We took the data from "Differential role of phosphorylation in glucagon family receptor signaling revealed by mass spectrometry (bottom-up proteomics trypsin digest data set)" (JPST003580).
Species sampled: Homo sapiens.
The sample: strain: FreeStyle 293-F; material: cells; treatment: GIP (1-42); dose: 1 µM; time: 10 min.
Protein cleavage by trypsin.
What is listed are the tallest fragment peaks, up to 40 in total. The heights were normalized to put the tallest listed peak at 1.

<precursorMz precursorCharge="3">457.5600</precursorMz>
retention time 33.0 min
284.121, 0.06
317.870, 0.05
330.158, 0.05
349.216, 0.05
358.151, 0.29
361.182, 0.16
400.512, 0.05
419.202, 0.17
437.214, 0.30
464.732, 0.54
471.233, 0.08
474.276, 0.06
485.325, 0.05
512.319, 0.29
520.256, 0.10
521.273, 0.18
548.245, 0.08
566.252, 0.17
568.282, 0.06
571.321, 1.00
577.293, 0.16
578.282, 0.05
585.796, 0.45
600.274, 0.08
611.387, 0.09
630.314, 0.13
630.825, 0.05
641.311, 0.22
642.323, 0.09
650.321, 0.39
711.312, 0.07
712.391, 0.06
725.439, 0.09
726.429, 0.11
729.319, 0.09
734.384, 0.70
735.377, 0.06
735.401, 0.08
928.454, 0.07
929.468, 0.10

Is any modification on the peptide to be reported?
Yes. The peptide carries the following: carbamidomethylation on H5.

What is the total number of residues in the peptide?
11 residues in total.

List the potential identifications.
AEELH(cam)YPLGER
How sure: 90%

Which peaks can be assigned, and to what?
330.158  int H(cam)Y-CO
358.151  int H(cam)Y
361.182  y3
419.202  int ELH(cam)-H2O
437.214  int ELH(cam)
464.732  y7 2+
471.233  int LH(cam)Y
474.276  y4
521.273  y8 2+
566.252  int EELH(cam)
568.282  int LH(cam)YP
571.321  y5
577.293  y9-NH3 2+
585.796  y9 2+
600.274  int ELH(cam)Y
641.311  y10-H2O 2+
650.321  y10 2+
734.384  y6
928.454  y7

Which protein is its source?
Reticulocalbin-2 (RCN2, Q14257), residues 25 to 35.

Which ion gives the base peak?
Assignment for m/z 571.321: y5, i.e. the last 5 residues (PLGER), charge 1+.

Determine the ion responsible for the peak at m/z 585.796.
The peak at m/z 585.796 is assigned to y9 2+, which represents the last 9 residues (ELHYPLGER), charge 2+.